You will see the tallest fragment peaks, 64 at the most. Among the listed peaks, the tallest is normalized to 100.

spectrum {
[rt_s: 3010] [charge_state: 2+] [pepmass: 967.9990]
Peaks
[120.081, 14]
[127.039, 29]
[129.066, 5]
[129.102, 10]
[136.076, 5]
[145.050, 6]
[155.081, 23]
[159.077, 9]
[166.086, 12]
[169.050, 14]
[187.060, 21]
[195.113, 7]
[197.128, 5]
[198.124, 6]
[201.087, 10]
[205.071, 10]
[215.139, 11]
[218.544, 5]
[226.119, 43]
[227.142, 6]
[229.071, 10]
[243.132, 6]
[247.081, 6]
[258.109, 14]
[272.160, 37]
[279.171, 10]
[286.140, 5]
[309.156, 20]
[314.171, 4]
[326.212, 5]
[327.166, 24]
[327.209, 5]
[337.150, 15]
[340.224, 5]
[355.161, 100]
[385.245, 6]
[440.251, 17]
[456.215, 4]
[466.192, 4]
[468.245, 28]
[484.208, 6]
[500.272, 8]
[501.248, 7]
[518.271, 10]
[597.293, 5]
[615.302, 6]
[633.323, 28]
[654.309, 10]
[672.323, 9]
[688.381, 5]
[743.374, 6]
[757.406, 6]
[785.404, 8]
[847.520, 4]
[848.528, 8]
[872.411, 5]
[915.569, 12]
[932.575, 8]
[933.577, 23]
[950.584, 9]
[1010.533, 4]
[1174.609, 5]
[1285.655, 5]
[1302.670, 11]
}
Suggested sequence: TGLLDDGIKNFQPGAEIF
Confidence: very high
Other contenders: none found
Error: +2.5 ppm
Matched intensity: 50%
Bonds covered: 11 of 17
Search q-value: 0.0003
From protein: CENP-V/GFA domain-containing protein (AA0117_g12246, A0A177DCA8)
Protein positions: 102-119
Precursor neutral mass: 1933.983 Da
Termini: one end was not made by the enzyme
Residues whose order the peaks leave open: T1-G2, K9-F11, P13-E16
Ions assigned:
imm F 120.081
b2 159.077
y1 166.086
int PGA 226.119
int GAE 258.109
b3 272.160
y2 279.171
int DGI 286.140
int AEI 314.171
int PGAE 355.161
b4 385.245
int PGAEI 468.245
b5 500.272
int KNFQ 518.271
b6-H2O 597.293
b6 615.302
y6 633.323
b7-H2O 654.309
b7 672.323
y7-H2O 743.374
a8 757.406
b8 785.404
b11 1174.609
b12 1302.670

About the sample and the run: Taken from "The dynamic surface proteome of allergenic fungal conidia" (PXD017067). Sample details: organism: Alternaria alternata; material: resting conidia. Peptides were produced with trypsin as the protease. The mass spectrometer was Q Exactive.